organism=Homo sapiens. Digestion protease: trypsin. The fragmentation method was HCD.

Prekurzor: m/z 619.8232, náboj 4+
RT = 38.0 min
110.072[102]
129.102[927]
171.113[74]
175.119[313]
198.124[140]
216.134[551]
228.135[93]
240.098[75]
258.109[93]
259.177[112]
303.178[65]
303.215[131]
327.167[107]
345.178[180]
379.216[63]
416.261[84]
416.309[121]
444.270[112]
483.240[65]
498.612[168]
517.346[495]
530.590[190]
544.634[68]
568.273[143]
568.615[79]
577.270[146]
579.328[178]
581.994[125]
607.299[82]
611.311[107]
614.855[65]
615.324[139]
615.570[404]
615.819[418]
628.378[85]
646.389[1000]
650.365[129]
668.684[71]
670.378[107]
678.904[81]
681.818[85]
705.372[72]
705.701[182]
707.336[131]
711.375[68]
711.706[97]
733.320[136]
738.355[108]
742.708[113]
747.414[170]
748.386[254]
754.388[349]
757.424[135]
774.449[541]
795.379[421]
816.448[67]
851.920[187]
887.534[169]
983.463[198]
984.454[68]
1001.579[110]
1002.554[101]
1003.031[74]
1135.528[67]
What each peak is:
  175.119 y1 +R
  303.215 y2 +K
  517.346 y4 +TL
  259.177 y4²⁺
  646.389 y5 +E
  774.449 y6 +Q
  887.534 y7 +L
  444.270 y7²⁺
  1001.579 y8 +N
  614.855 y10²⁺ +NL
  747.414 y12²⁺ +HQ
  498.612 y12³⁺
  581.994 y14³⁺ +LH
  668.684 y16³⁺ +ME
  711.375 y17³⁺ +Q
  754.388 y18³⁺ +E
  216.134 b2 +SK
  345.178 b3 +E
  733.320 b6 +QME
  983.463 b8 +LH
  681.818 b11²⁺ +HQN
  738.355 b12²⁺ +L
  795.379 b13²⁺ +N
  530.590 b13³⁺
  851.920 b14²⁺ +L
  628.378 y5-H2O
  757.424 y6-NH3
  379.216 y6-NH3²⁺
  670.378 y11-NH3²⁺
  198.124 b2-H2O
  327.167 b3-H2O
  615.324 p-H2O⁴⁺
  615.570 p-NH3⁴⁺
  228.135 NL internal
  240.098 EQ-H2O internal
  258.109 EQ internal
  110.072 immonium H
  615.819 p-NH3⁴⁺ M+1
  711.706 y17³⁺ M+1
Candidate sequences: {"SKEQMELHHQNLNLQETLKR": 0.99}
Mods: none
Calculated monoisotopic mass: 2475.2652 Da
Mass error: -0.6 ppm
Explained intensity: 70%
Cleavages seen: 14 of 19
Observed mass: 2475.264 Da